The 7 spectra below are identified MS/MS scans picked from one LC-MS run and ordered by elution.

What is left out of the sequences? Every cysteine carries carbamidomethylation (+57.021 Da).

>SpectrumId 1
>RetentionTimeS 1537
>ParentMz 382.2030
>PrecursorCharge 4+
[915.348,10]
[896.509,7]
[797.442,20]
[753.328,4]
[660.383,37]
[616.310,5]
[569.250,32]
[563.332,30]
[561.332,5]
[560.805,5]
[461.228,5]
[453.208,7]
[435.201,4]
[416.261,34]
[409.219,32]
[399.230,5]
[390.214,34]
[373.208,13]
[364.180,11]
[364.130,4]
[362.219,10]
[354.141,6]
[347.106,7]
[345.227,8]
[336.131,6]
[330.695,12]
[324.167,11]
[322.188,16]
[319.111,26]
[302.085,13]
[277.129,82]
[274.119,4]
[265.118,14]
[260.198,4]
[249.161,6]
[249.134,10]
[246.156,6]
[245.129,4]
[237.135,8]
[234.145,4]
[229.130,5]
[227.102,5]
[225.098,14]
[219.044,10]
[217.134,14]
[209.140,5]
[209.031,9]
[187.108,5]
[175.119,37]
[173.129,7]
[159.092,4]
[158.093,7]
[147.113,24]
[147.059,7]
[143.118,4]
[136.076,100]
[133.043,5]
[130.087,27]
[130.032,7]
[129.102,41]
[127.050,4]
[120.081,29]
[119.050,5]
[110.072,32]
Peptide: LYESHVHPFAVAR (prob. 99%)
Formula: C71H104N20O18
Order taken from the database: L1-E3, S4-H5
Interpreted peaks: 136.076 imm Y; 660.383 y6; 175.119 y1; 416.261 y4; 110.072 imm H; 563.332 y5; 120.081 imm F; 797.442 y7; 225.098 int(SH); 217.134 int(PF-CO); 330.695 y6(2+); 324.167 int(SHV); 345.227 y3; 237.135 int(HV); 158.093 y1-NH3; 896.509 y8; 453.208 int(ESHV); 354.141 int(ESH); 336.131 int(ESH-H2O); 249.161 a2; 246.156 y2; 209.140 int(HV-CO); 461.228 int(SHVH); 399.230 y7(2+); 229.130 y2-NH3; 560.805 y10(2+); 245.129 int(PF)

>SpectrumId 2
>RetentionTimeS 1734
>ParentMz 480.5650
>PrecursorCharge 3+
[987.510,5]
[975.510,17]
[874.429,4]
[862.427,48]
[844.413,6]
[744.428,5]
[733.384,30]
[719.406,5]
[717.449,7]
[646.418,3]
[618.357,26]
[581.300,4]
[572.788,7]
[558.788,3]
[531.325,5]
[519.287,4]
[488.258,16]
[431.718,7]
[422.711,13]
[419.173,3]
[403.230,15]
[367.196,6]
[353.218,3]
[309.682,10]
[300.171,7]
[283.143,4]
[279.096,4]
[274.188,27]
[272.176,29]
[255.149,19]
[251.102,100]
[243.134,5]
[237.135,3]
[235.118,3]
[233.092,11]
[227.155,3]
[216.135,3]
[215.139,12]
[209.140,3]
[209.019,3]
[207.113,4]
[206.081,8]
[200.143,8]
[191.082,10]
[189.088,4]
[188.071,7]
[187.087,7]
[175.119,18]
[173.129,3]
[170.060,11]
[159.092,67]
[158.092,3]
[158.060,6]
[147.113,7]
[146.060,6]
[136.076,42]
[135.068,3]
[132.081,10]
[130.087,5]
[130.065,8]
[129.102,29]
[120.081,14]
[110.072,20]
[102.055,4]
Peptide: DYWLEDSKEVR (prob. 99%)
Formula: C64H94N16O22
Order taken from the database: D1-Y2
Interpreted peaks: 251.102 a2; 159.092 imm W; 862.427 y7; 136.076 imm Y; 733.384 y6; 272.176 int(WL-CO); 274.188 y2; 618.357 y5; 175.119 y1; 975.510 y8; 488.258 y8(2+); 403.230 y3; 422.711 y7-H2O(2+); 215.139 int(LE-CO); 309.682 y5(2+); 431.718 y7(2+); 572.788 y9-NH3(2+); 300.171 int(WL); 367.196 y6(2+); 844.413 y7-H2O; 531.325 y4; 243.134 int(LE); 581.300 y9(2+); 102.055 imm E; 279.096 b2; 158.092 y1-NH3; 216.135 int(SK)

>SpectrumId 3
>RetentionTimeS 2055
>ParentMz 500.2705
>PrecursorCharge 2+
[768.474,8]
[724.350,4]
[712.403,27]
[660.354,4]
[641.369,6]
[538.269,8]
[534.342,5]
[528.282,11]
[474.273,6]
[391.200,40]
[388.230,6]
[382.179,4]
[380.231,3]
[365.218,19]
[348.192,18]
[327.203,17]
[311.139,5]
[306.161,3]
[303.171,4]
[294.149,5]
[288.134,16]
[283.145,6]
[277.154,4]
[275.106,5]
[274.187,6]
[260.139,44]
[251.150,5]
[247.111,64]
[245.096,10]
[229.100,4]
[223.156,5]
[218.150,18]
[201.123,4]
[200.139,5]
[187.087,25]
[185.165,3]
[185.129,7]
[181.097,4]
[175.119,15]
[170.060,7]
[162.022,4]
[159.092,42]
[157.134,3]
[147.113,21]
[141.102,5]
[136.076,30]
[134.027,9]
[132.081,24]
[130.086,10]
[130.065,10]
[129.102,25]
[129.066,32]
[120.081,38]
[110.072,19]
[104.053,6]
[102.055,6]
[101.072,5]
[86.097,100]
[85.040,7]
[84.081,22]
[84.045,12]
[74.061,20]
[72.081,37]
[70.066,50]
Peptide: TWALYFAK (prob. 99%)
Formula: C51H70N10O11
Order taken from the database: T1-W2
Interpreted peaks: 86.097 imm L/I; 260.139 a2; 159.092 imm W; 120.081 imm F; 136.076 imm Y; 712.403 y6; 129.102 y1-H2O; 84.081 imm K-NH3; 147.113 y1; 74.061 a1; 365.218 y3; 218.150 y2; 348.192 y3-NH3; 288.134 b2; 528.282 y4; 130.086 y1-NH3; 185.129 int(AL); 641.369 y5; 283.145 int(YF-CO); 311.139 int(YF); 200.139 y2-H2O; 277.154 int(LY); 382.179 int(YFA); 201.123 y2-NH3; 157.134 int(AL-CO)

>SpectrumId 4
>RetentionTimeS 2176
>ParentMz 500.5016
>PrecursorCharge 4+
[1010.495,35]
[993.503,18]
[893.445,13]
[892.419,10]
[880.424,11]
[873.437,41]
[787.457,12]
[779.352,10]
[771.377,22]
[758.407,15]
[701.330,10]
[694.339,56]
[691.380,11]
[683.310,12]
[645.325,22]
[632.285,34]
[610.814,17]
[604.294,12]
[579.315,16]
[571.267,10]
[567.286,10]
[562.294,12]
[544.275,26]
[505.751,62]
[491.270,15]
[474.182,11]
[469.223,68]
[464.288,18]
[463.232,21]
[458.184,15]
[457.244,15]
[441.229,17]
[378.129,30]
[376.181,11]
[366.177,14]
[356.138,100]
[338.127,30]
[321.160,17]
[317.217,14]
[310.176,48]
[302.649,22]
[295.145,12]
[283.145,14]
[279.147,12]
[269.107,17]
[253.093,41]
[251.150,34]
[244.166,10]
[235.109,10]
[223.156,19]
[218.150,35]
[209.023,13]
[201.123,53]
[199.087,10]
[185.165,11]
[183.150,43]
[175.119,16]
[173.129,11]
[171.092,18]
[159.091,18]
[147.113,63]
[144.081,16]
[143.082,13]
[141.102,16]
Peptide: SMHIYFPIHDLTSFYK (prob. 99%)
Formula: C96H135N21O24S
Order taken from the database: S1-H3
Interpreted peaks: 356.138 b3; 469.223 b4; 147.113 y1; 505.751 y8(2+); 310.176 y2; 253.093 int(HD); 873.437 y7; 1010.495 y8; 251.150 int(HI); 632.285 b5; 338.127 b3-H2O; 544.275 y4; 645.325 y5; 463.232 int(PIHD); 223.156 int(HI-CO); 610.814 y10(2+); 269.107 int(MH); 441.229 a4; 758.407 y6; 457.244 y3; 366.177 int(IHD); 604.294 a5; 562.294 y9(2+); 779.352 b6; 235.109 int(SF)

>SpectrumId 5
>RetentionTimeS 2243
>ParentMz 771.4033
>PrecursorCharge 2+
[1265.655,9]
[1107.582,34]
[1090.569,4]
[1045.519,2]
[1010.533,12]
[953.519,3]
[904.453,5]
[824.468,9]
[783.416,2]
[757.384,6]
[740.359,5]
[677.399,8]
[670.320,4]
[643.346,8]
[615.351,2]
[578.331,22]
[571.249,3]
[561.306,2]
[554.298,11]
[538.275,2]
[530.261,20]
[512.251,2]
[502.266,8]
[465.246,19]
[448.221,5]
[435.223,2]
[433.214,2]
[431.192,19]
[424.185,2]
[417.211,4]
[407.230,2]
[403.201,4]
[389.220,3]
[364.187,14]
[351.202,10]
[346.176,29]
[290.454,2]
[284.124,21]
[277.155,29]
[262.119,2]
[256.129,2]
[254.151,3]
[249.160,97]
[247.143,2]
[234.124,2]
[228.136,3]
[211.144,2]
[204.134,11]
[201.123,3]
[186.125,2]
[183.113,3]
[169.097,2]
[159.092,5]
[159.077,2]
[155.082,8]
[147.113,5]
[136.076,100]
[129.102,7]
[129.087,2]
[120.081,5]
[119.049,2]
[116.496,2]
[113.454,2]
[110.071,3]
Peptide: YISAPGEFVINFGK (prob. 99%)
Formula: C74H108N16O20
Order taken from the database: Y1-I2
Interpreted peaks: 136.076 imm Y; 249.160 a2; 1107.582 y10; 346.176 b3-H2O; 277.155 b2; 578.331 y5; 284.124 int(PGE); 530.261 int(PGEFV); 431.192 int(PGEF); 465.246 y4; 364.187 b3; 1010.533 y9; 554.298 y10(2+); 204.134 y2; 351.202 y3; 1265.655 y12; 824.468 y7; 155.082 int(PG); 643.346 int(PGEFVI); 677.399 y6; 129.102 y1-H2O; 120.081 imm F; 448.221 y4-NH3; 147.113 y1; 1090.569 y10-NH3; 417.211 b4-H2O; 953.519 y8; 228.136 int(IN); 183.113 int(IS-H2O); 201.123 int(IS); 262.119 int(NF); 256.129 int(SAP); 159.077 int(SA); 407.230 a4; 186.125 y2-H2O; 247.143 int(FV); 561.306 y5-NH3; 234.124 int(NF-CO); 435.223 b4; 169.097 int(AP)

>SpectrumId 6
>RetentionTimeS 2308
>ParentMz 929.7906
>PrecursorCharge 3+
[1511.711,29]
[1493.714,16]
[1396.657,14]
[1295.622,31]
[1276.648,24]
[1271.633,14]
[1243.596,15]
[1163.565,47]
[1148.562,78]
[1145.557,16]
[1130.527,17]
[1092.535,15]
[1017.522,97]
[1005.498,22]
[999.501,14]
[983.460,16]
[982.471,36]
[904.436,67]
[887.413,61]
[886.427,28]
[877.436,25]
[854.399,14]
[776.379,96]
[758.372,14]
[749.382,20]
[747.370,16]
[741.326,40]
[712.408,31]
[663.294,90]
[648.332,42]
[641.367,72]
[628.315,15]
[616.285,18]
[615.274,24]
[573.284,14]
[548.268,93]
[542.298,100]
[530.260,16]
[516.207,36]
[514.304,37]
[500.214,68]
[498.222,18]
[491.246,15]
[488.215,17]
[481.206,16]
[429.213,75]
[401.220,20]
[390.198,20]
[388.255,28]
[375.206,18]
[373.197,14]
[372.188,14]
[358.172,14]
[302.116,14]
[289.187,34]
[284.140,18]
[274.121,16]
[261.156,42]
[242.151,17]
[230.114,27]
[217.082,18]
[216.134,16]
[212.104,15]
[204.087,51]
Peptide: SKGFEVTQQSAIDTFMLQLDGTENK (prob. 99%)
Formula: C120H191N31O43S
Order taken from the database: S1-K2, G3-V6, D13-T14, N24-K25
Interpreted peaks: 1017.522 y9; 776.379 y7; 548.268 y5; 663.294 y6; 1148.562 y10; 904.436 y8; 887.413 y8-NH3; 1163.565 b11; 261.156 y2; 648.332 b6; 1295.622 y11; 1511.711 y13; 886.427 y8-H2O; 230.114 int(TQ); 877.436 b8; 1276.648 b12; 1005.498 b9; 749.382 b7; 390.198 y3; 217.082 int(DT); 242.151 int(LQ); 1145.557 b11-H2O; 530.260 y5-H2O; 216.134 b2; 212.104 int(TQ-H2O); 491.246 y4; 1092.535 b10; 758.372 y7-H2O; 372.188 y3-H2O; 358.172 int(TQQ); 999.501 y9-H2O; 573.284 b11-H2O(2+)

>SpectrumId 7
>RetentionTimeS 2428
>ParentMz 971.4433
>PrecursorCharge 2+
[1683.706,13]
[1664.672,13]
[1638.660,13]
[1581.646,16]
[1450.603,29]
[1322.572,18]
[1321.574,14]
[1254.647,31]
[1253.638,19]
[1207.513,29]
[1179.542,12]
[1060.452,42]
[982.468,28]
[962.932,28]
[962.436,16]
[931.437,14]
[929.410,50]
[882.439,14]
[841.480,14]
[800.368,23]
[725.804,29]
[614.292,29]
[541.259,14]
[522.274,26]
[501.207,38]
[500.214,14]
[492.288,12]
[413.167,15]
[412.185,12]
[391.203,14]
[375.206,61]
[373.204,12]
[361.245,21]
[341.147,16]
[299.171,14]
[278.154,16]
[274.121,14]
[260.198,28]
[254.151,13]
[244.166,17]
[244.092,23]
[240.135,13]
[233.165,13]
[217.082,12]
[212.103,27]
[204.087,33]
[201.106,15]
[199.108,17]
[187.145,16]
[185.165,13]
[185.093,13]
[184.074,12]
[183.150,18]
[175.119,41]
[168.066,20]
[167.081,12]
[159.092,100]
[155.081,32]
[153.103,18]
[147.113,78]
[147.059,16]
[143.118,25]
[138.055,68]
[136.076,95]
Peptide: NRDDIWEMFNEMTIK (prob. 99%)
Formula: C84H128N22O27S2
Order taken from the database: N1-D4
Interpreted peaks: 159.092 imm W; 147.113 y1; 929.410 b7; 1060.452 b8; 501.207 b4; 1450.603 b11; 614.292 b5; 1207.513 b9; 725.804 b11(2+); 260.198 y2; 962.932 parent-NH3(2+); 800.368 b6; 361.245 y3; 1322.572 b10 isotope; 1581.646 b12; 962.436 parent-H2O(2+); 882.439 y7; 1321.574 b10; 1664.672 b13-H2O; 492.288 y4

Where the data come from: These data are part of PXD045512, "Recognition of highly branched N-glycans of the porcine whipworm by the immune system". Species sampled: Trichuris suis. Proteins were proteolysed with trypsin. Instrument for these spectra: Q Exactive.